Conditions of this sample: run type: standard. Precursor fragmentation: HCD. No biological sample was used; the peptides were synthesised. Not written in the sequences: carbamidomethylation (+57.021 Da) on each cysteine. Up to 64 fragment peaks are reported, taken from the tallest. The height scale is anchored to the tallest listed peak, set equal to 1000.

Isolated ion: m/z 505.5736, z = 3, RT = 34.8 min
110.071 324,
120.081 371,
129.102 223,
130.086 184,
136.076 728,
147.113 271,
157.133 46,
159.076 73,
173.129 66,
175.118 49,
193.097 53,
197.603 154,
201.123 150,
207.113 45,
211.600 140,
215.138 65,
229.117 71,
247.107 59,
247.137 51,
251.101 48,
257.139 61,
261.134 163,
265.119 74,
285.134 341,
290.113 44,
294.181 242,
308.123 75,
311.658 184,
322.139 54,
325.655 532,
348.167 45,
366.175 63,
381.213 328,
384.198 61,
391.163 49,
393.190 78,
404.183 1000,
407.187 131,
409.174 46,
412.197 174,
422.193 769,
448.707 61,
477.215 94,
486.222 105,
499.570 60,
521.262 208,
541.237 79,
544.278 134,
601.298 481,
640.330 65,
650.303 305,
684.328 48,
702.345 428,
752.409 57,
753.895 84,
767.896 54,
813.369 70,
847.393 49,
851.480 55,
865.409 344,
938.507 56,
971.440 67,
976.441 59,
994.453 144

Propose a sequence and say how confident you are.
HFHVEYTGYSFK
ID confidence: firm, 99%

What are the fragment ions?
110.071: Imm-H
120.081: Imm-F
129.102: y1-H2O
130.086: y1-NH3
136.076: Imm-Y
147.113: y1
159.076: TG internal
201.123: VE-CO internal
211.600: b3^2
229.117: VE internal
247.107: YT-H2O internal
251.101: YS internal
257.139: a2
261.134: b4^2
265.119: YT internal
285.134: b2
290.113: GYS-H2O internal
294.181: y2
308.123: GYS internal
322.139: YTG internal
325.655: b5^2
348.167: HVE-H2O internal
366.175: HVE internal
381.213: y3
404.183: b3-H2O
407.187: b6^2
409.174: TGYS internal
422.193: b3
448.707: b7-H2O^2
477.215: b8-H2O^2
486.222: b8^2
499.570: prec-H2O^3
521.262: b4
544.278: y4
601.298: y5
650.303: b5
684.328: y6-H2O
702.345: y6
813.369: b6
847.393: y7-H2O
865.409: y7
971.440: b8
976.441: y8-H2O
994.453: y8

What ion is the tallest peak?
The signal at m/z 404.183 corresponds to b3-H2O, namely the first 3 residues (HFH), charge 1+ after loss of water.